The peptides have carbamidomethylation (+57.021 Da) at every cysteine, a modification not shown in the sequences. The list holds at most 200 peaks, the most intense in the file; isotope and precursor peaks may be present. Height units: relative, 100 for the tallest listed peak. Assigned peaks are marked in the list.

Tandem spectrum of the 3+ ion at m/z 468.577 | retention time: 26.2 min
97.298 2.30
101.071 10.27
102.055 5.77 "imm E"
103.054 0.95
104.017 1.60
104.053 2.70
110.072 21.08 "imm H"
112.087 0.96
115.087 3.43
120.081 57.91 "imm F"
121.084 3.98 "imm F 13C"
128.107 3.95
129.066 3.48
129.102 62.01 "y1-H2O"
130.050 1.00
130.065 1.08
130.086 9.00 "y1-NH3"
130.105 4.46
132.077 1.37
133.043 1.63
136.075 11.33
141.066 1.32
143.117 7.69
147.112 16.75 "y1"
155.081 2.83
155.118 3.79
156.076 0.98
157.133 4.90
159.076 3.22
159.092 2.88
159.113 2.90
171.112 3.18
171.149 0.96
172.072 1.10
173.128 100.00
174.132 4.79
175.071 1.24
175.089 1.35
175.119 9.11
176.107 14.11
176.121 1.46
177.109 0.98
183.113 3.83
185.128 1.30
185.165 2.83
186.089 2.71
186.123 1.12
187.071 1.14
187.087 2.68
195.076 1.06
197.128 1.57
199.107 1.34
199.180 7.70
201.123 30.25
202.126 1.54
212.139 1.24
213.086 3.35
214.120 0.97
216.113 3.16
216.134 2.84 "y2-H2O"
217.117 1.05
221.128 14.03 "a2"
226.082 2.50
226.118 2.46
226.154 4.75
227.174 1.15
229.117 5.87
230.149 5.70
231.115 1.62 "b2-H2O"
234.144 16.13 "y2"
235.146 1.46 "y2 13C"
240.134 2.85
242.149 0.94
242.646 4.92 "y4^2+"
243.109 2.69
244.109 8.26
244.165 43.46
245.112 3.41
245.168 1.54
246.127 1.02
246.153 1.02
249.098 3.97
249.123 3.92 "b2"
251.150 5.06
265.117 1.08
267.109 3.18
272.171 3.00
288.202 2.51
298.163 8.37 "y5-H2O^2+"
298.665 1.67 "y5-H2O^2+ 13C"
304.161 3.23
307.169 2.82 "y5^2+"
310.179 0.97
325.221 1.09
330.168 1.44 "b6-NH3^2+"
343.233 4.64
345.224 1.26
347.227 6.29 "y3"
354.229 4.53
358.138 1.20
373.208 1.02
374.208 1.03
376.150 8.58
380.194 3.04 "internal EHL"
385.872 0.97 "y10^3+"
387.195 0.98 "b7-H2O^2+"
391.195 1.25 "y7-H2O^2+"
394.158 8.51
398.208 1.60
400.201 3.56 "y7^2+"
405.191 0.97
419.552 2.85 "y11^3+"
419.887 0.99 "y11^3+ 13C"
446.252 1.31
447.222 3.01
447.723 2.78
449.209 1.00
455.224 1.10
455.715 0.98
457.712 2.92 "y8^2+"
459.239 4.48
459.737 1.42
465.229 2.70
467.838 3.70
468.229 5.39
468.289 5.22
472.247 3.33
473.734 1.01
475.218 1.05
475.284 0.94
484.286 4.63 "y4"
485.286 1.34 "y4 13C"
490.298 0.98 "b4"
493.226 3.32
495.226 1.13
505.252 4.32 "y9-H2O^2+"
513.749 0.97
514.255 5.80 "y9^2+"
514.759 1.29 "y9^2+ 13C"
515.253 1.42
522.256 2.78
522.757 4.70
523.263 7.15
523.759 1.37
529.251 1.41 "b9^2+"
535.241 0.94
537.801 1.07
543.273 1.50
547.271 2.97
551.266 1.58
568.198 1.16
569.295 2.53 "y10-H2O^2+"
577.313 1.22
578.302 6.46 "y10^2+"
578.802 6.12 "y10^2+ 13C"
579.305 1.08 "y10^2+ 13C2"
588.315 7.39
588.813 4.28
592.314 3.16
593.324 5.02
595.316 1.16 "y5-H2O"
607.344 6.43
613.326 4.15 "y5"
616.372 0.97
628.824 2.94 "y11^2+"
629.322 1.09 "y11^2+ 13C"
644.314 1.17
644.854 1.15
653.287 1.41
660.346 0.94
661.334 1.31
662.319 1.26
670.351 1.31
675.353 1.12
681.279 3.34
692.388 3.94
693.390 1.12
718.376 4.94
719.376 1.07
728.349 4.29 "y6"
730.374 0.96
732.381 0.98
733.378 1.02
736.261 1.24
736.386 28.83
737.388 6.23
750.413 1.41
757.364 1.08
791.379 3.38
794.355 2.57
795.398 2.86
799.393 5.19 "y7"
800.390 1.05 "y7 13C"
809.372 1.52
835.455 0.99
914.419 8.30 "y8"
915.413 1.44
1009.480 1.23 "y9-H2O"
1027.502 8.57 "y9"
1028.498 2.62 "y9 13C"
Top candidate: FTKLDADEHLSK, 99%
Formula: C62H98N16O21
Explained intensity: 35%
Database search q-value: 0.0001
Source protein: Putative thioredoxin (TGGT1_209950, A0A125YJX1)
Taxon: Toxoplasma gondii
Order not fixed by the main ion series: none
Probable co-eluting peptide: TVETYVPK (2+, m/z 468.76): b2 201.12, y2 244.17, y3 343.23, y5 607.34, y6 736.39, y7 835.46

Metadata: Sample organism: Toxoplasma gondii GT1. RON4 immunoprecipitate run into SDS-PAGE gel, in-gel trypsin digestion, nanoLC (Easy nLC 1000, C18) on Q Exactive Plus Orbitrap. The peptides result from digestion with trypsin. MS used: Q Exactive Plus.